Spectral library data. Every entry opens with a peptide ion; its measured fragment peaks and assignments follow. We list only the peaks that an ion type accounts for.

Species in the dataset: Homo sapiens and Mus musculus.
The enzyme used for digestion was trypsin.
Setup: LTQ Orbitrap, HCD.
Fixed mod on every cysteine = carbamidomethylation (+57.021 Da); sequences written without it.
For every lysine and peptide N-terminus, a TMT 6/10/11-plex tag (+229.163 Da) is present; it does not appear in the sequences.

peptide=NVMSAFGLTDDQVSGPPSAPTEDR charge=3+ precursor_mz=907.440
120.0807=185 immonium F
143.1178=43 int(GL-CO)
155.0813=65 int(GP)
158.0923=47 y_1-NH3
171.1125=60 int(GL)
175.1187=397 y_1
215.1387=40 int(LT)
217.0815=151 int(TD)
230.1699=221 tag ion
231.0608=66 int(DD)
244.0925=79 int(DQ)
254.1495=47 int(GLT-H2O)
264.1339=60 int(PPS-H2O)
272.1602=54 int(GLT)
282.1445=57 int(PPS)
290.1455=194 y_2
332.1085=117 int(TDD)
344.2133=220 b_1
353.1815=78 int(PPSA)
359.1193=46 int(DDQ)
415.2871=123 a_2
436.7086=63 y_8++
443.1767=71 int(PTED)
443.2818=334 b_2
460.1665=42 int(TDDQ)
485.2349=107 y_9++
557.2558=65 y_11++
574.3221=361 b_3
600.2615=135 y_5-NH3
617.2879=421 y_5
633.3591=59 a_4
643.3433=128 b_4-H2O
661.3541=478 b_4
688.3248=161 y_6
704.3959=163 a_5
714.3806=132 b_5-H2O
732.3911=835 b_5
775.3569=183 y_7
851.4642=125 a_6
872.4092=387 y_8
879.4590=453 b_6
936.4807=1000 b_7
951.4523=41 y_9-H2O
952.4362=58 y_9-NH3
969.4619=387 y_9
1021.5699=106 a_8
1026.4830=374 y_10
1049.5638=287 b_8
1095.5035=55 y_11-H2O
1113.5148=807 y_11
1150.6107=59 b_9
1212.5831=144 y_12
1265.6371=63 b_10
1380.6635=128 b_11
1508.7214=48 b_12
Confidence: 99%

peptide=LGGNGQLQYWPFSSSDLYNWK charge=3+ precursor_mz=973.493
120.0806=150 immonium F
136.0753=174 immonium Y
159.0913=234 immonium W
230.1697=1000 tag ion
315.2589=116 a_1
343.2538=129 b_1
376.2754=525 y_1
400.2752=60 b_2
457.2966=44 b_3
562.3530=84 y_2
571.3400=66 b_4
628.3586=85 b_5
676.3943=52 y_3
728.4231=92 a_6
756.4193=301 b_6
869.5024=90 b_7
997.5596=237 b_8
1132.6240=42 a_9
1160.6177=76 b_9
Confidence: 90%